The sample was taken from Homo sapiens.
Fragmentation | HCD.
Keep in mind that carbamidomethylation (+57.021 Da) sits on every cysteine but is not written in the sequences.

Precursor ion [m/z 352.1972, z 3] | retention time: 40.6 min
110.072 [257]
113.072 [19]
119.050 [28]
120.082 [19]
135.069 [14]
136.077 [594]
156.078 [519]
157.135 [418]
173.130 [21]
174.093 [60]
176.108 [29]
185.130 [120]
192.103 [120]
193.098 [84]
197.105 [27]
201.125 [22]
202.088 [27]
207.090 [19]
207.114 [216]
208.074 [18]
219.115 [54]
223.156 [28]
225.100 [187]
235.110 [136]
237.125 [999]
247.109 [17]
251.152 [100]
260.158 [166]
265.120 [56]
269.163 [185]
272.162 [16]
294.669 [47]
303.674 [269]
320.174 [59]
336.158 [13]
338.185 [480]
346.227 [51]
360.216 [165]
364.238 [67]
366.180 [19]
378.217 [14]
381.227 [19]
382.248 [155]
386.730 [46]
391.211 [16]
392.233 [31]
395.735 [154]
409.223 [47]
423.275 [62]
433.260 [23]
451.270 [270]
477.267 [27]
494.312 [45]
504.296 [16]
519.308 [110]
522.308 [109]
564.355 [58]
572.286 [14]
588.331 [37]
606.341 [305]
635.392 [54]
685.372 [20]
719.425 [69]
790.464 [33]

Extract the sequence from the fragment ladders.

The uncharged mass of the precursor at m/z 352.1972 (3+) is 1053.570 Da.

y series (read from the C-terminus; start 19.018, water plus a proton):
y1 156.078: +137.060 = H
y2 269.163: +113.085 = L/I
y3 382.248: +113.085 = L/I
y4 519.308: +137.060 = H
y5 606.341: +87.033 = S
y6 719.425: +113.084 = L/I
y7 790.464: +71.039 = A
The gap from the last y ion to the whole peptide (MH+) is 264.11, which corresponds to a gap that fits T + Y (order open)

The b-ion series, read from the N-terminus, with a start of 1.007 (one proton):
b2 265.120: +264.113 = a gap that fits T + Y (order open)
b3 336.158: +71.038 = A

That gives {264.113}ALSHLLH; these steps do not settle the rest. L stands for leucine or isoleucine, which have the same mass.

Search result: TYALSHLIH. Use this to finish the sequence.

The gap of 264.113 is TY, calculated 264.111.
Calculated mass 1053.561 Da; observed 1053.570 Da.

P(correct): 99%
Fragment annotation:
- y1, 156.078
- y2, 269.163
- y3, 382.248
- y4, 519.308
- y4 2+, 260.158
- y5, 606.341
- y5 2+, 303.674
- y6, 719.425
- y6 2+, 360.216
- y7, 790.464
- y7 2+, 395.735
- y8 2+, 477.267
- b2, 265.120
- b3, 336.158
- y2-H2O, 251.152
- y3-H2O, 364.238
- y5-H2O, 588.331
- y5-H2O 2+, 294.669
- y7-H2O 2+, 386.730
- b2-H2O, 247.109
- a2, 237.125
- internal AL-CO, 157.135
- internal LS-CO, 173.130
- internal AL, 185.130
- internal SH-CO, 197.105
- internal LS, 201.125
- internal SH-H2O, 207.090
- internal YA-CO, 207.114
- internal SH, 225.100
- internal YA, 235.110
- internal ALS, 272.162
- internal LSH-H2O, 320.174
- internal LSH, 338.185
- internal ALSH, 409.223
- internal LSHL, 451.270
- imm H, 110.072
- imm Y, 136.077